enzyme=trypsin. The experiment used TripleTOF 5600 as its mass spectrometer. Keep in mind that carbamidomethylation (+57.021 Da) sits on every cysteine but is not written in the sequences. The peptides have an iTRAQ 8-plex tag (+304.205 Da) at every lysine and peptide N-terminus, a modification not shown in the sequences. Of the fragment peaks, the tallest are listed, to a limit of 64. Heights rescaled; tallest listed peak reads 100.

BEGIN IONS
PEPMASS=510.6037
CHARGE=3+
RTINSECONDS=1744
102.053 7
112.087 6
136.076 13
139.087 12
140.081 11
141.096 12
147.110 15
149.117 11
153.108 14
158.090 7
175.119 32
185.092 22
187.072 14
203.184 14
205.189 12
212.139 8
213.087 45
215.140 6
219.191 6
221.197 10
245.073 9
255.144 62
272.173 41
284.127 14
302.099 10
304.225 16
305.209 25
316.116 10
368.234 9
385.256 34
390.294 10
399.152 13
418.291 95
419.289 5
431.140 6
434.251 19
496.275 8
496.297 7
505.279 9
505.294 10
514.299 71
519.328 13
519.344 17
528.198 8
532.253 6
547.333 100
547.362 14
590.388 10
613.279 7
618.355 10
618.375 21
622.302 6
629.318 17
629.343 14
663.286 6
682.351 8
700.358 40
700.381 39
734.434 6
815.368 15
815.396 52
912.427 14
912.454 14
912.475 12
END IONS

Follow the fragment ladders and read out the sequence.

With a charge of 3+, the precursor at m/z 510.6037 amounts to 1528.789 Da as a neutral molecule.

y series, read from the C-terminus, starting from water plus a proton (19.018):
y1 175.119: +156.101 = R
y2 272.173: +97.054 = P
y3 385.256: +113.083 = L/I
y4 514.299: +129.043 = E
y5 629.318: +115.019 = D
y6 700.358: +71.040 = A
y7 815.396: +115.038 = D
y8 912.454: +97.058 = P
Between the last y ion and the whole peptide (MH+): 617.34 = a stretch of undetermined residues

b ladder (N-terminus first), start = proton (1.007):
b1 418.291: +417.284 = L/I with the terminal +304.21
b2 547.333: +129.042 = E
b3 618.375: +71.042 = A

LEAPDADELPR matches; calculated mass 1528.804 Da. Note that the steps do not separate L from I.

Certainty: 0.99
Marked peaks:
112.09	imm R-NH3
158.09	y1-NH3
175.12	y1
185.09	PD-CO internal
187.07	DA internal
213.09	PD internal
255.14	y2-NH3
272.17	y2
302.10	DAD internal
316.12	ADE internal
368.23	y3-NH3
385.26	y3
390.29	a1
399.15	PDAD internal
418.29	b1
431.14	DADE internal
496.30	y4-H2O
514.30	y4
519.34	a2
547.33	b2
590.39	a3
618.38	b3
629.32	y5
682.35	y6-H2O
700.36	y6
815.40	y7
912.45	y8